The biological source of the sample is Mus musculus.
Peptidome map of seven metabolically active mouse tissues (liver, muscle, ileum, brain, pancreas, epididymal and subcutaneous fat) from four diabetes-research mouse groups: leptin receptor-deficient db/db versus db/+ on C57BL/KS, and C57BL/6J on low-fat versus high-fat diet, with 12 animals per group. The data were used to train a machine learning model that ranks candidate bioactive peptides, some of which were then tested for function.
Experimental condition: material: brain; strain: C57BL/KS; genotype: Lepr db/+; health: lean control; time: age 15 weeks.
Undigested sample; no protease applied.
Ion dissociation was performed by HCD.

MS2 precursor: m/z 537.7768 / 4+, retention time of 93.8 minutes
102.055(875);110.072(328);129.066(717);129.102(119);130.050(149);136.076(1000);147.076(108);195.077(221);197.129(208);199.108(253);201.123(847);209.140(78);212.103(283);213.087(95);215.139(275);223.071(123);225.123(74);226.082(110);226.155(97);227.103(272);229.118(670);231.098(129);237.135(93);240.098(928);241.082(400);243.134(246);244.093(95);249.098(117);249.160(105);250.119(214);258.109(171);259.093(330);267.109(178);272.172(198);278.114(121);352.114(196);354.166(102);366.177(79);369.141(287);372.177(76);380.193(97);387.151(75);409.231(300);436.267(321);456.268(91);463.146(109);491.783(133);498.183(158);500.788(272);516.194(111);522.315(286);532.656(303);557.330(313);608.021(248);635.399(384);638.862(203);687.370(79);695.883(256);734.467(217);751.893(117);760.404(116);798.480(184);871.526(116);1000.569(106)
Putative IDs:
* EQEELENYIEHVLLHRP (99%)
Modified residues: none | Chemical formula: C95H146N26O31 | Calculated mass: 2147.0647 Da | Share of listed intensity explained: 65% | Bonds covered: 14 of 16 | Protein match: Neurosecretory protein VGF (Vgf, Q0VGU4) | Location: 601-617 | Taxon: Mus musculus | Neutral mass: 2147.078 Da | Stretches of unproven order: E1-Q2, R16-P17
Fragment annotation:
mz,ion
102.06,a1
110.07,imm(H)
136.08,imm(Y)
209.14,HV-CO internal
215.14,EL-CO internal
225.12,EL-H2O internal
226.08,EN-H2O internal
231.10,EE-CO internal
237.14,HV internal
240.10,b2-H2O
241.08,b2-NH3
243.13,EL internal
244.09,EN internal
249.10,EH-H2O internal
250.12,NY-CO internal
258.11,b2
259.09,EE internal
267.11,EH internal
272.17,y2
278.11,NY internal
354.17,EEL-H2O internal
366.18,EHV internal
369.14,b3-H2O
372.18,EEL internal
380.19,IEH internal
387.15,b3
409.23,y3
436.27,y7(2+)
491.78,y8-H2O(2+)
498.18,b4-H2O
500.79,y8(2+)
516.19,b4
522.32,y4
557.33,y9(2+)
635.40,y5
638.86,y10(2+)
687.37,y11-NH3(2+)
695.88,y11(2+)
734.47,y6
751.89,y12-NH3(2+)
760.40,y12(2+)
871.53,y7
1000.57,y8